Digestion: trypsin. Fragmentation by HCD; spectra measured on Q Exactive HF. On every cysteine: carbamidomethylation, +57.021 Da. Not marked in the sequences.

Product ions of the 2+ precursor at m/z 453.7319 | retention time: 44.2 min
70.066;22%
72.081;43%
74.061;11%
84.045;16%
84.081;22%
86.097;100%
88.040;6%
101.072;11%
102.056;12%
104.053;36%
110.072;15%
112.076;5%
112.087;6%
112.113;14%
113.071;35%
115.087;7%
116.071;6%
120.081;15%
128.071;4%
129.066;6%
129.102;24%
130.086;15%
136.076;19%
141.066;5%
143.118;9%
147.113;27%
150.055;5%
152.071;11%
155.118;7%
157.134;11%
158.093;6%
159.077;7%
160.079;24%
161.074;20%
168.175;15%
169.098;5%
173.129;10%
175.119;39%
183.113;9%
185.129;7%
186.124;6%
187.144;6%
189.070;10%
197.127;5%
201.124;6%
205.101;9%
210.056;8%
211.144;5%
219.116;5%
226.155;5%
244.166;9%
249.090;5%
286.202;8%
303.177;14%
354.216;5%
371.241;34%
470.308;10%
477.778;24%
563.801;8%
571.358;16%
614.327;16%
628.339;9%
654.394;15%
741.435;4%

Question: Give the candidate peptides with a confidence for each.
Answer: GMM(+15.99)TVPVR (confidence 0.98)

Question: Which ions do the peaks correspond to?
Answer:
ion	m/z
imm. P	70.066
imm. V	72.081
imm. T	74.061
imm. M	104.053
imm. R-NH3	112.087
y1-NH3	158.093
a2	161.074
y1	175.119
b2	189.070
y3-NH3	354.216
y3	371.241
y4	470.308
y5	571.358
y6-CH4SO	654.394

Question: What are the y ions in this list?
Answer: y1, y3, y4 and y5.

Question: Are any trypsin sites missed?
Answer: No missed cleavages.

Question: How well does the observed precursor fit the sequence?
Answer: Compared with the calculated m/z (453.7304), the error amounts to +3.3 ppm.